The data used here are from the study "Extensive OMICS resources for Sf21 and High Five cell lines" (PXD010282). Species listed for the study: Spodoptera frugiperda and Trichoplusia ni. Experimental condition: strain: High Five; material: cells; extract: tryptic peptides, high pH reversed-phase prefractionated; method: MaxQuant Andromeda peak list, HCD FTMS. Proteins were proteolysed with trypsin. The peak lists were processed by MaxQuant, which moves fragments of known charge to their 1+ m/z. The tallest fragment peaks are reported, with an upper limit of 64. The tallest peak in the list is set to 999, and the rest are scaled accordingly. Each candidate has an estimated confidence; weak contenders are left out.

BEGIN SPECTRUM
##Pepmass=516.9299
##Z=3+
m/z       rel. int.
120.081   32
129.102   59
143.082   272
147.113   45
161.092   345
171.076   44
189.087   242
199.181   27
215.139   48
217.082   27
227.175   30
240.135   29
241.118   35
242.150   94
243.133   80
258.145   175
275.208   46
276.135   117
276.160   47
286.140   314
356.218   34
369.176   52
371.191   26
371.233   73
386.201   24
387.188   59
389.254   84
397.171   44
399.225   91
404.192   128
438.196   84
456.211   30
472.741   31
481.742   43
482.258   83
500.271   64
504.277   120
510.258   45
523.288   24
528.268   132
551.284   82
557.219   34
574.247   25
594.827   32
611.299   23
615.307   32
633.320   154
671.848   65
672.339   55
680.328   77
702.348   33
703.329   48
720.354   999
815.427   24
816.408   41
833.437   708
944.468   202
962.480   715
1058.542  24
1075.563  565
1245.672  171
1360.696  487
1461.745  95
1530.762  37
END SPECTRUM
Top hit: STN[Deamidated]GLLEISEDNKK
Posterior probability: 99%
Mods: deamidation on N3
Precursor error: -0.0 ppm
Cleavages seen: 13 of 13
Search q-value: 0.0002
Protein match: La protein homolog (LOC113506909, A0A7E5WXI8)
Position in protein: 89-102
Taxon: Trichoplusia ni
Precursor neutral mass: 1547.768 Da
Order taken from the database: none
Peaks accounted for: 720.354 y6, 962.480 y8, 833.437 y7, 1075.563 y9, 1360.696 y12, 161.092 a2, 286.140 N[Deamidated]GL internal, 189.087 b2, 944.468 y8-H2O, 1245.672 y11, 633.320 y5, 504.277 y4, 1461.745 y13, 399.225 N[Deamidated]GLL internal, 389.254 y3, 243.133 LE internal, 671.848 y12-H2O^2, 387.188 TN[Deamidated]GL internal, 129.102 y1-H2O, 672.339 y12-NH3^2, 703.329 y6-NH3, 215.139 LE-CO internal, 275.208 y2, 147.113 y1, 171.076 b2-H2O, 481.742 y8^2, 816.408 y7-NH3, 356.218 LLE internal, 702.348 y6-H2O, 594.827 y10^2, 615.307 y5-H2O, 472.741 y8-H2O^2, 227.175 LL internal, 456.211 b5-H2O, 217.082 TN[Deamidated] internal, 199.181 LL-CO internal, 815.427 y7-H2O, 1058.542 y9-NH3